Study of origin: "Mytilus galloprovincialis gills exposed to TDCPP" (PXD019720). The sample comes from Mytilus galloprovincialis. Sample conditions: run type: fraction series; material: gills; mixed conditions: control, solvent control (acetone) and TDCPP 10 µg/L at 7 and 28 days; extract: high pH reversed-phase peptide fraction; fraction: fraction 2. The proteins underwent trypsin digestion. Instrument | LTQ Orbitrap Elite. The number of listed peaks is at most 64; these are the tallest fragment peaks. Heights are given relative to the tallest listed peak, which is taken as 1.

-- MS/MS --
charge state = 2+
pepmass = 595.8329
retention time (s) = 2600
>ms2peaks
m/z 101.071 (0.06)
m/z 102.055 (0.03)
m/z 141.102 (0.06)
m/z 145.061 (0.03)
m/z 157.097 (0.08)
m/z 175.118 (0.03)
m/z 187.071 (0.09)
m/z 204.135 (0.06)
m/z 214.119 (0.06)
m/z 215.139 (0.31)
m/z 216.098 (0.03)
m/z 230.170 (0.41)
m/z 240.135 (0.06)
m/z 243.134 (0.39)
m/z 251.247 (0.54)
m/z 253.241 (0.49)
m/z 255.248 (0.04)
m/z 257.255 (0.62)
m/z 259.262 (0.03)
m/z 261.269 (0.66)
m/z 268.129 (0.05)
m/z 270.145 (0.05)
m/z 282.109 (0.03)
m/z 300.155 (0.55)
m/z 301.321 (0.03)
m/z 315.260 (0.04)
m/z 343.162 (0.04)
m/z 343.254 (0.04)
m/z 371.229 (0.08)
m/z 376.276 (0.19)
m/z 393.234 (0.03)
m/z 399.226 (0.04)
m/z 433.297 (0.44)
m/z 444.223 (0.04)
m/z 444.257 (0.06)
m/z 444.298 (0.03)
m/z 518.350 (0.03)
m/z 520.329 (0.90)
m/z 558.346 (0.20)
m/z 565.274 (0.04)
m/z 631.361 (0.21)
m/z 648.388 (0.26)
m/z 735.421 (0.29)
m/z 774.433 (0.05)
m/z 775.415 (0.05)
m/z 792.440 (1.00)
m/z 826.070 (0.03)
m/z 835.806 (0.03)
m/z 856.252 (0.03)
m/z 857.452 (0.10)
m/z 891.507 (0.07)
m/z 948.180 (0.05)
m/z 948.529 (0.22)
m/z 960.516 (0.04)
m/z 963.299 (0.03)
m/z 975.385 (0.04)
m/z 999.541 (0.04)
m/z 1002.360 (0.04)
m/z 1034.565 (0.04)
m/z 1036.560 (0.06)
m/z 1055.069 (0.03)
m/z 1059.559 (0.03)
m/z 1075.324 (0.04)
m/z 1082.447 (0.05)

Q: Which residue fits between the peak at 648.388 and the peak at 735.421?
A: The separation is 87.033, consistent with serine (S) at residue mass 87.032.

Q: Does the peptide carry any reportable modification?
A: Yes, the peptide has a TMT 6/10/11-plex tag on K10.

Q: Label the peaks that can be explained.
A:
m/z 101.071: imm(Q)
m/z 102.055: imm(E)
m/z 145.061: int. GS
m/z 157.097: int. GV
m/z 187.071: int. EG
m/z 214.119: int. GVG
m/z 215.139: a2
m/z 216.098: int. SQ
m/z 230.170: cleaved tag
m/z 243.134: b2
m/z 300.155: b3
m/z 343.162: int. EGVG
m/z 371.229: a4
m/z 376.276: y1
m/z 399.226: b4
m/z 433.297: y2
m/z 520.329: y3
m/z 631.361: y4-NH3
m/z 648.388: y4
m/z 735.421: y5
m/z 774.433: y6-H2O
m/z 775.415: y6-NH3
m/z 792.440: y6
m/z 891.507: y7
m/z 948.529: y8
m/z 1059.559: y9-H2O

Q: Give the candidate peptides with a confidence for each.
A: IEGVGSQSGK[+229.1629] (high, 99%)

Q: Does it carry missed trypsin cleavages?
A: Count: 0.

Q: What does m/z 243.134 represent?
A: The ion at m/z 243.134 is b2, corresponding to the first 2 residues (IE), charge 1+.

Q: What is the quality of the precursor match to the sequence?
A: Expected m/z 595.8326; deviation +0.6 ppm.